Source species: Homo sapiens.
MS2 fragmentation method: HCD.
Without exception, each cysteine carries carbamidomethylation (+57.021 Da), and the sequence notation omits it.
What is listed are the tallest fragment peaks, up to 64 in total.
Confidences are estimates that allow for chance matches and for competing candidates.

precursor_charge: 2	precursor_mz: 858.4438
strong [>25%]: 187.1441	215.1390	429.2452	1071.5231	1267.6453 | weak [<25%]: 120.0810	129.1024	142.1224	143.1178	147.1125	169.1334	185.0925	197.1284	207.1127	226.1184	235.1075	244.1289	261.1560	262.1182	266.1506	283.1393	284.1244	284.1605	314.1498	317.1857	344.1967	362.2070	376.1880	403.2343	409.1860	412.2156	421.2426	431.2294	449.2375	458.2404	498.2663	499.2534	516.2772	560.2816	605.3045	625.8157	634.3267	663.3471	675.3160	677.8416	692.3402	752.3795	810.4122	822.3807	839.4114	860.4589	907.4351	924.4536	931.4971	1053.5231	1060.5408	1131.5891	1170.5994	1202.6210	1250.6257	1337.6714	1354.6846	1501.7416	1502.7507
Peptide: TIFSPVFNFFSPANK
Certainty: very strong, 99%
Chemical formula: C84H118N18O21 | Monoisotopic mass: 1714.8719 Da | Bond coverage: 12 of 14 | Residues the ladder does not order: T1-I2, P12-A13
Assigned peaks: {"187.1441": "a2", "215.1390": "b2", "1267.6453": "y11", "429.2452": "y4", "1071.5231": "y9", "516.2772": "y5", "120.0810": "imm. F", "634.3267": "y11++", "924.4536": "y8", "197.1284": "b2-H2O", "235.1075": "internal FS", "1354.6846": "y12", "663.3471": "y6", "1502.7507": "y13 isotope", "362.2070": "b3", "810.4122": "y7", "1501.7416": "y13", "261.1560": "y2", "344.1967": "b3-H2O", "431.2294": "b4-H2O", "1170.5994": "y10", "284.1605": "internal SPV", "207.1127": "internal FS-CO", "449.2375": "b4", "605.3045": "internal PVFNF", "129.1024": "y1-H2O", "458.2404": "internal PVFN", "283.1393": "internal PAN", "412.2156": "y4-NH3", "677.8416": "y12++", "262.1182": "internal FN", "1250.6257": "y11-NH3", "147.1125": "y1", "752.3795": "internal PVFNFF", "409.1860": "internal FNF", "266.1506": "internal SPV-H2O", "907.4351": "y8-NH3", "185.0925": "internal SP", "244.1289": "y2-NH3", "499.2534": "y5-NH3", "421.2426": "a4", "625.8157": "y11-NH3++", "498.2663": "y5-H2O"}
Probably co-isolated: AMDPVAAEAPGEAFLAR/2 at m/z 858.42, with y8 860.4589, y9 931.4971, y10 1060.5408, y12 1202.6210